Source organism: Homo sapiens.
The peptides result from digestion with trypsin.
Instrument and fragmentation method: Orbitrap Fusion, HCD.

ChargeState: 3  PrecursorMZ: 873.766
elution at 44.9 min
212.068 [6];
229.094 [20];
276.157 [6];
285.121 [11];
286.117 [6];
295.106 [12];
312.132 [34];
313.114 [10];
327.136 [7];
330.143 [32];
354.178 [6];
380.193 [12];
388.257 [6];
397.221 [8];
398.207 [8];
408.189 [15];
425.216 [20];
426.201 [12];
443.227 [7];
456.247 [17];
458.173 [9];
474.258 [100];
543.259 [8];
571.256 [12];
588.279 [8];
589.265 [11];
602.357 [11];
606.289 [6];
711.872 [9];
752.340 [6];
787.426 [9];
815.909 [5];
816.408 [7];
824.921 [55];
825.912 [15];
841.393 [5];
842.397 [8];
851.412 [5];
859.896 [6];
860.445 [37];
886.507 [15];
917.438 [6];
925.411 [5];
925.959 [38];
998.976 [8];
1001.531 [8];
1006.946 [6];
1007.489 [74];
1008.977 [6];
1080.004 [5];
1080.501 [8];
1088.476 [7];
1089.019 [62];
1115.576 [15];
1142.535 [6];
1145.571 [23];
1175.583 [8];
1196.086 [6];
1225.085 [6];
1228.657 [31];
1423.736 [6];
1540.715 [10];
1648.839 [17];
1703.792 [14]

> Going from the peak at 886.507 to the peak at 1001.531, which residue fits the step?
The interval measures 115.024 and matches aspartate (D), residue mass 115.027.

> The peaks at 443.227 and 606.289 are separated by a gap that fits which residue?
The peaks are 163.062 apart, matching tyrosine (Y) with residue mass 163.063.

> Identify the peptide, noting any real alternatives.
* NGGTLYYMAPEH(cam)LNDVNAKPTEK, 0.90

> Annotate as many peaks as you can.
b3-NH3 at 212.068 | b3 at 229.094 | y2 at 276.157 | b4-H2O at 312.132 | b4-NH3 at 313.114 | YY internal at 327.136 | b4 at 330.143 | b5-H2O at 425.216 | b5-NH3 at 426.201 | b5 at 443.227 | y4-H2O at 456.247 | YYM internal at 458.173 | y4 at 474.258 | b6-H2O at 588.279 | b6-NH3 at 589.265 | y5 at 602.357 | b6 at 606.289 | y12²⁺ at 711.872 | y7 at 787.426 | y14-H2O²⁺ at 815.909 | y14-NH3²⁺ at 816.408 | y14²⁺ at 824.921 | y15²⁺ at 860.445 | y8 at 886.507 | y16-NH3²⁺ at 917.438 | y16²⁺ at 925.959 | y17-NH3²⁺ at 998.976 | y9 at 1001.531 | y17²⁺ at 1007.489 | y18-NH3²⁺ at 1080.501 | y18²⁺ at 1089.019 | y10 at 1115.576 | y19²⁺ at 1145.571 | y20²⁺ at 1196.086 | y11 at 1228.657 | y14 at 1648.839